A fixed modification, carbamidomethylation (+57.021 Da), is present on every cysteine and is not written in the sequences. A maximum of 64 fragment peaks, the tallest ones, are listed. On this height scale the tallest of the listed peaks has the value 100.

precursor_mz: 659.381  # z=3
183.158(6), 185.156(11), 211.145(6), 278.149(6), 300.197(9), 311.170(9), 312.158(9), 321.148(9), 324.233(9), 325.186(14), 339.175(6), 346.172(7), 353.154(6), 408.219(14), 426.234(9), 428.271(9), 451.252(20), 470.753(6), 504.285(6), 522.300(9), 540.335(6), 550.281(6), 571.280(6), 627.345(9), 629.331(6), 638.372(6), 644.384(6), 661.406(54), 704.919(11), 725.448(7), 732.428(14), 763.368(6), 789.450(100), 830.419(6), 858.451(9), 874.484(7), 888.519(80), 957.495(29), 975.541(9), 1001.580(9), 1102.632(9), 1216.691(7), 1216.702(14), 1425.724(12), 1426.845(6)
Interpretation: VLSSYPINTLVGAPIIYR (prob. 90%)
Formula: C93H150N22O25
Monoisotopic mass: 1975.1142 Da
Backbone bonds with an ion: 8 of 17
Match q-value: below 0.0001
Protein match: Acyl-coenzyme A synthetase ACSM2, mitochondrial (Acsm2, Q8K0L3)
Position in protein: 300-317
Measured neutral mass: 1975.121 Da
Order taken from the database: V1-S3, S4-Y5, P6-I7, T9-L10, P14-R18
What each peak is: 211.145 -> int PI | 300.197 -> b(3) | 325.186 -> int PIN | 426.234 -> int PINT | 550.281 -> b(5) | 629.331 -> b(6)-H2O | 644.384 -> y(5)-NH3 | 661.406 -> y(5) | 704.919 -> y(13)-H2O^2 | 732.428 -> y(6) | 789.450 -> y(7) | 874.484 -> b(8) | 888.519 -> y(8) | 957.495 -> b(9)-H2O | 1216.702 -> y(11) | 1426.845 -> y(13)

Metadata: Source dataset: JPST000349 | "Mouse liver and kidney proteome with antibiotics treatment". Species sampled: Mus musculus. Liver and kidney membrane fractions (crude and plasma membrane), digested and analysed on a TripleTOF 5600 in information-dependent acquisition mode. Sample details: material: kidney. Digestion protease: trypsin. Acquired on TripleTOF 5600.